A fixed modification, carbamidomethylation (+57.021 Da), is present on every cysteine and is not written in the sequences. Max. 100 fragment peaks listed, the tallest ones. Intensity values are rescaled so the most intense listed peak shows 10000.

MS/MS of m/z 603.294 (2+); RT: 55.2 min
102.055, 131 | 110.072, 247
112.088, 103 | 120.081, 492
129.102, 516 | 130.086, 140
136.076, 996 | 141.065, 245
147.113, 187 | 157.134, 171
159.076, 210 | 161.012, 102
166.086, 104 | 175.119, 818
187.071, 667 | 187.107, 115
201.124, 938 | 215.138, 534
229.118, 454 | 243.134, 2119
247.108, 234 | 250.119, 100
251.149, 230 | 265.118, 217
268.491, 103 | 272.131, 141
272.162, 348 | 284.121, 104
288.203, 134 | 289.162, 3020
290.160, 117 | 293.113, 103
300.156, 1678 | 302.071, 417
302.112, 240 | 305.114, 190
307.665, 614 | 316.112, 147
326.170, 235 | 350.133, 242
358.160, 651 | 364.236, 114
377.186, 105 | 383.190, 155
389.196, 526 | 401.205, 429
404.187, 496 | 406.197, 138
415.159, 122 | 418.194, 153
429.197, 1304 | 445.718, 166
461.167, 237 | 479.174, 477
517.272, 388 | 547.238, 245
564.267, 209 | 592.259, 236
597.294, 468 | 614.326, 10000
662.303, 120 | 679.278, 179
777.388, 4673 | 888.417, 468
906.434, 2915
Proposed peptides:
* ADIEYPIDNR [0.99]
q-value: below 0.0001; Neutral mass: 1204.573 Da
Peak labels:
614.326 y5
777.388 y6
289.162 y2
906.434 y7
243.134 internal-IE
300.156 b3
429.197 b4
136.076 imm. Y
201.124 internal-DI-CO
175.119 y1
187.071 b2
358.160 internal-DIE
307.665 y5^2
215.138 internal-IE-CO
389.196 y6^2
404.187 y3
597.294 y5-NH3
888.417 y7-H2O
229.118 internal-DI
401.205 a4
517.272 y4
272.162 a3
592.259 b5
326.170 internal-PID
265.118 internal-EY-CO
159.076 a2
564.267 a5
272.131 y2-NH3
406.197 internal-IEY
102.055 imm. E
112.088 imm. R-NH3
293.113 internal-EY

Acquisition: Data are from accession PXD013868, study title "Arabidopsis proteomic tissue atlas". This sample is of Arabidopsis thaliana origin. Conditions of this sample: strain: Columbia-0; genotype: wild type. Digest: trypsin. Mass spectrometer Q Exactive HF, fragmentation HCD.